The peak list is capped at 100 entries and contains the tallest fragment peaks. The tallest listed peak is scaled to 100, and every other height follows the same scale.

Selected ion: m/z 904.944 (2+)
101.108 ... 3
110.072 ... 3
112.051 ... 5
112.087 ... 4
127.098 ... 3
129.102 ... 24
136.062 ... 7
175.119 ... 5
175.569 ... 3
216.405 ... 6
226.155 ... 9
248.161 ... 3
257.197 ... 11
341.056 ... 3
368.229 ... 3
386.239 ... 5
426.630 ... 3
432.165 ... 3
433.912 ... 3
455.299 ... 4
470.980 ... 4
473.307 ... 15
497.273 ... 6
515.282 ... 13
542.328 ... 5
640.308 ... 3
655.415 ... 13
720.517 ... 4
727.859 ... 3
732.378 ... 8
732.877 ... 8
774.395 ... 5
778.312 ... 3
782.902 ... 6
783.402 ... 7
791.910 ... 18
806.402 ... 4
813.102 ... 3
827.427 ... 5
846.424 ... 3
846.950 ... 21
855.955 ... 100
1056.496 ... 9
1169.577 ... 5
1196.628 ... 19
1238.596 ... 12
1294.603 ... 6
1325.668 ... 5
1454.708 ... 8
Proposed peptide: KKEEPSQNDIS(ph)PKTK (confidence 0.99)
Chemical formula: C73H126N21O30P
Theoretical neutral mass: 1807.8717 Da
Bond coverage: 8 of 14
Source protein: Nucleolar RNA helicase 2 (DDX21, Q9NR30)
Measured neutral mass: 1807.873 Da
Stretches of unproven order: P5-Q7, N8-D9, P12-K13, T14-K15
Identified fragments:
m/z 248.161: y2
m/z 473.307: y4
m/z 640.308: y5
m/z 1294.603: y11
m/z 257.197: b2
m/z 386.239: b3
m/z 515.282: b4
m/z 827.427: b7
m/z 1056.496: b9
m/z 1169.577: b10
m/z 129.102: y1-H2O
m/z 455.299: y4-H2O
m/z 542.328: y5-H3PO4
m/z 655.415: y6-H3PO4
m/z 1196.628: y11-H3PO4
m/z 1325.668: y12-H3PO4
m/z 1454.708: y13-H3PO4
m/z 727.859: y13-H3PO4++
m/z 791.910: y14-H3PO4++
m/z 368.229: b3-H2O
m/z 497.273: b4-H2O
m/z 1238.596: b11-H3PO4
m/z 732.378: b13-H3PO4++
m/z 782.902: b14-H3PO4++
m/z 101.108: a1
m/z 855.955: prec-H3PO4++
m/z 226.155: PK internal
m/z 732.877: b13-H3PO4++ isotope
m/z 783.402: b14-H3PO4++ isotope

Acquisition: Sample: Homo sapiens. Experimental condition: material: cultured cells (cell line). Measurements were performed with Q Exactive HF as the instrument.